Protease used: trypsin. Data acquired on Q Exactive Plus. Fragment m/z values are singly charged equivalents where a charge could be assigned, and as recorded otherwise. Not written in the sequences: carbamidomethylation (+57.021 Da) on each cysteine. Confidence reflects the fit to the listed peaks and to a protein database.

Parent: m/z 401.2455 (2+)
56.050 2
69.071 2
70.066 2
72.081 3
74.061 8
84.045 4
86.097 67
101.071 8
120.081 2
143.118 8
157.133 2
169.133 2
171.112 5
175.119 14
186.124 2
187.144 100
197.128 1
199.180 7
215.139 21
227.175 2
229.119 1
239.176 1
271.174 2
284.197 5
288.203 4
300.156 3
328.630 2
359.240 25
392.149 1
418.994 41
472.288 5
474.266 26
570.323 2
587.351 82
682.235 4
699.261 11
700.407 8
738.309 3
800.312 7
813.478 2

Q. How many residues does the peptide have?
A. 7 residues in total.

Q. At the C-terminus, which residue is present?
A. Arginine, i.e. R.

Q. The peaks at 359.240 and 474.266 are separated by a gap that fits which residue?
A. The spacing of 115.026 matches aspartate (D), whose residue mass is 115.027.

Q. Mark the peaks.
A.
y1+ 175.12
y2+ 288.20
y3+ 359.24
y4+ 474.27
y5+ 587.35
b2+ 215.14
y2-NH3+ 271.17
y5-NH3+ 570.32
b2-H2O+ 197.13
a1+ 74.06
a2+ 187.14
internal LL-CO 199.18
internal LL 227.18
internal LD 229.12
internal LDA 300.16
imm(L/I) 86.10

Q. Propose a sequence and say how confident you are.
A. TLLDAIR, 99%

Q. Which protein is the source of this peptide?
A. Dimodular nonribosomal peptide synthase (dhbF_1, A0A2R4KQL0), residues 227 to 233; the same sequence is also encoded elsewhere (other genes: 9).

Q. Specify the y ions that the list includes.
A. y1, y2, y3, y4 and y5.

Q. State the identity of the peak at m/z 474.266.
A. Identity of m/z 474.266: y4+ - the last 4 residues (DAIR), charge 1+.